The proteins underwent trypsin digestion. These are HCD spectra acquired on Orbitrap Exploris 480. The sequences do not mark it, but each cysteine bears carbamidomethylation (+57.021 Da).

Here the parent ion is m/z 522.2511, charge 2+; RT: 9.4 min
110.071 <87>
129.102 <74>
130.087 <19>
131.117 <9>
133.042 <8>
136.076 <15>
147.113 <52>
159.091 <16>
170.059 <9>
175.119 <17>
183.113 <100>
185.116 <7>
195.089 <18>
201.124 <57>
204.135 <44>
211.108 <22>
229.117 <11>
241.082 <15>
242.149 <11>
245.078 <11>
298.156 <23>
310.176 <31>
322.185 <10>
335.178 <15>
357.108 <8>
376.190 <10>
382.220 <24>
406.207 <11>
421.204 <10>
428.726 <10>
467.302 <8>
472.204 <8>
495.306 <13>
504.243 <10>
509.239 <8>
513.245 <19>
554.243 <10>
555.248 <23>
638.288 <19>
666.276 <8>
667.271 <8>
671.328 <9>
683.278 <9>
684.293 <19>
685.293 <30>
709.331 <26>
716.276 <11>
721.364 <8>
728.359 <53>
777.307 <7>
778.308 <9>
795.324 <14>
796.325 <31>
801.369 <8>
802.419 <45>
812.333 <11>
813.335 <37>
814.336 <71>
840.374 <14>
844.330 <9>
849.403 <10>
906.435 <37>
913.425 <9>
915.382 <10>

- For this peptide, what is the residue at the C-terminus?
  Lysine (K).

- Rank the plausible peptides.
  HGSNLEAMGK (prob. 0.99)

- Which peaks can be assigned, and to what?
  147.11 is y1 +K, 204.14 is y2 +G, 335.18 is y3 +M, 406.21 is y4 +A, 849.40 is y8, 906.44 is y9 +G, 195.09 is b2 +HG, 509.24 is b5 +SNL, 638.29 is b6 +E, 709.33 is b7 +A, 840.37 is b8 +M, 129.10 is y1-H2O, 130.09 is y1-NH3, 513.25 is precursor-H2O²⁺, 110.07 is imm. H

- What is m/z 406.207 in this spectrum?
  Assignment for m/z 406.207: y4, i.e. the last 4 residues (AMGK), charge 1+.

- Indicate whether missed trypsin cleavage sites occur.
  No missed sites.